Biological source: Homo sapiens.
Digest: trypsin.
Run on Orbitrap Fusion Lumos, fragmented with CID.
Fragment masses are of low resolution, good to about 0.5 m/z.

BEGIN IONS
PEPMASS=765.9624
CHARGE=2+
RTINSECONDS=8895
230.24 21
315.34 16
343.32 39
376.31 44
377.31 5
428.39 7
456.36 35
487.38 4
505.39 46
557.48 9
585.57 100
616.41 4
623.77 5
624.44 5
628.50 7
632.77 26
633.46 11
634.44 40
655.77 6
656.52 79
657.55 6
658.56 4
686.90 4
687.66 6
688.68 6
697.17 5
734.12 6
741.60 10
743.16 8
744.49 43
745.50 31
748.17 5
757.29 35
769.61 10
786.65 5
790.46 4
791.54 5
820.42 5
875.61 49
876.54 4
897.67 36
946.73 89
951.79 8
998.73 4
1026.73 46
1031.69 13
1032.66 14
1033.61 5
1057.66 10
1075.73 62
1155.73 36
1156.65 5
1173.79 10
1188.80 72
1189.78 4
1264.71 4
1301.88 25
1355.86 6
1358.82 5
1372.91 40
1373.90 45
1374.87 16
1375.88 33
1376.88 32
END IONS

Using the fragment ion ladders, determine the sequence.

For the precursor at m/z 765.9624 in charge state 2+, the neutral mass is 1529.910 Da.

Stepping through the y ions from the C-terminus, beginning from water plus a proton (19.018):
y1 376.31: +357.29 = K(+229.16)
y2 505.39: +129.08 = E
y3 634.44: +129.05 = E
y5 875.61: +241.17 = a gap that fits L/I + Q (order open)
y6 946.73: +71.12 = A
y7 1075.73: +129.00 = E
y8 1188.80: +113.07 = L/I
Step from the final y ion to the whole peptide (MH+): 342.12 = L/I with the terminal +229.16

From the N-terminus, the b series, with one proton (1.007) as its origin:
b1 343.32: +342.31 = L/I with the terminal +229.16
b2 456.36: +113.04 = L/I
b3 585.57: +129.21 = E
b4 656.52: +70.95 = A
b5 769.61: +113.09 = L/I
b6 897.67: +128.06 = Q
b7 1026.73: +129.06 = E
b8 1155.73: +129.00 = E
From: last b ion; to: whole peptide (MH+ - H2O); difference: 357.18 = K(+229.16)

The peptide that matches is (+229.16)-LLEALQEEK(+229.16), with a calculated mass of 1529.907 Da. The ladders do not distinguish L from I.

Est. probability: 99%
Peaks accounted for: 376.31 is y1 | 505.39 is y2 | 634.44 is y3 | 875.61 is y5 | 946.73 is y6 | 1075.73 is y7 | 1188.80 is y8 | 343.32 is b1 | 456.36 is b2 | 585.57 is b3 | 656.52 is b4 | 769.61 is b5 | 897.67 is b6 | 1026.73 is b7 | 1155.73 is b8 | 487.38 is y2-H2O | 616.41 is y3-H2O | 1057.66 is y7-H2O | 315.34 is a1 | 428.39 is a2 | 557.48 is a3 | 628.50 is a4 | 741.60 is a5 | 998.73 is a7 | 757.29 is precursor-H2O++ | 377.31 is y1 isotope | 657.55 is b4 isotope | 876.54 is y5 isotope | 1156.65 is b8 isotope | 1189.78 is y8 isotope